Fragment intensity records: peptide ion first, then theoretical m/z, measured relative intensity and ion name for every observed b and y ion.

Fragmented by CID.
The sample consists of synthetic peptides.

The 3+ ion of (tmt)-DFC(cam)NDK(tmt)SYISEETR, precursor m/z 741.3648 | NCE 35
276.167	230	y2
345.197	90	b1
405.209	50	y3
492.266	30	b2
619.816	100	b6++
621.284	70	y5
652.296	30	b3
663.332	120	b7++
671.364	949	y9++
728.878	20	y10++
734.368	20	y6
744.863	110	b8++
766.339	30	b4
785.899	30	y11++
801.405	260	b9++
844.921	110	b10++
865.914	60	y12++
881.366	529	b5
897.431	40	y7
909.443	320	b11++
939.449	270	y13++
973.964	999	b12++
984.463	50	y8
1024.488	180	b13++

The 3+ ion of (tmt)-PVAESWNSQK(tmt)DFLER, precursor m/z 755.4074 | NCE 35
304.162	10	y2
417.246	20	y3
426.291	70	b2
497.328	40	b3
564.314	529	y4
582.832	20	y7++
626.371	200	b4
679.341	80	y5
683.370	60	y9++
713.403	120	b5
776.409	30	y10++
793.441	70	b10++
819.925	130	y11++
850.954	999	b11++
884.447	70	y12++
899.482	40	b6
919.965	120	y13++
924.488	150	b12++
969.500	50	y14++
981.030	60	b13++
1013.525	30	b7
1036.599	60	y6
1045.552	539	b14++
1100.557	10	b8
1251.689	20	y8
1365.732	10	y9
1638.844	10	y11

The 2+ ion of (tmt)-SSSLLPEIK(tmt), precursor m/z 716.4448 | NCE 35
317.202	60	b1
376.276	320	y1
404.234	60	b2
489.360	490	y2
491.266	320	b3
558.347	60	y8++
604.350	999	b4
618.402	70	y3
717.434	30	b5
814.487	10	b6
828.539	270	y5
941.623	70	y6
943.530	190	b7
1028.655	80	y7
1056.614	80	b8
1115.687	70	y8

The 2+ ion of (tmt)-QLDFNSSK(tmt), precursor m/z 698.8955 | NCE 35
358.229	250	b1
376.276	110	y1
463.308	80	y2
471.313	130	b2
550.340	110	y3
586.340	999	b3
664.383	120	y4
733.408	90	b4
811.451	949	y5
847.451	90	b5
926.478	290	y6
934.483	60	b6
1021.515	70	b7
1039.562	400	y7

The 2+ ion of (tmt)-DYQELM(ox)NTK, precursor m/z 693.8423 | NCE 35
248.160	53	y2
345.197	35	b1
362.203	298	y3
376.186	105	y6++
440.216	53	y7++
508.260	53	b2
509.239	210	y4
521.747	53	y8++
622.323	298	y5
636.319	368	b3
751.365	53	y6
765.362	18	b4
878.446	351	b5
879.424	88	y7
1025.481	999	b6
1042.487	35	y8
1139.524	649	b7
1240.572	35	b8

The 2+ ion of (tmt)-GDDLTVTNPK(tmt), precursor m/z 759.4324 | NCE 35
287.192	51	b1
376.276	179	y1
402.219	307	b2
444.771	51	y6++
473.328	845	y2
501.313	51	y7++
517.246	999	b3
558.827	461	y8++
587.371	692	y3
616.340	154	y9++
630.330	307	b4
688.419	615	y4
731.377	563	b5
787.488	230	y5
830.446	359	b6
888.535	256	y6
931.493	230	b7
1001.619	717	y7
1045.536	589	b8
1116.646	435	y8
1231.673	51	y9

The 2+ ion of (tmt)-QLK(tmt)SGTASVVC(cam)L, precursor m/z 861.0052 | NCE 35
292.133	40	y2
358.229	30	b1
391.201	10	y3
471.313	10	b2
537.340	50	b6++
572.858	150	b7++
616.374	509	b8++
625.852	20	y10++
648.339	10	y6
665.908	689	b9++
715.443	999	b10++
795.458	519	b11++
806.408	20	y8
828.571	170	b3
915.603	30	b4
972.624	10	b5
1073.672	30	b6
1144.709	40	b7
1231.741	30	b8
1250.698	20	y10
1330.809	40	b9
1363.782	20	y11
1429.878	70	b10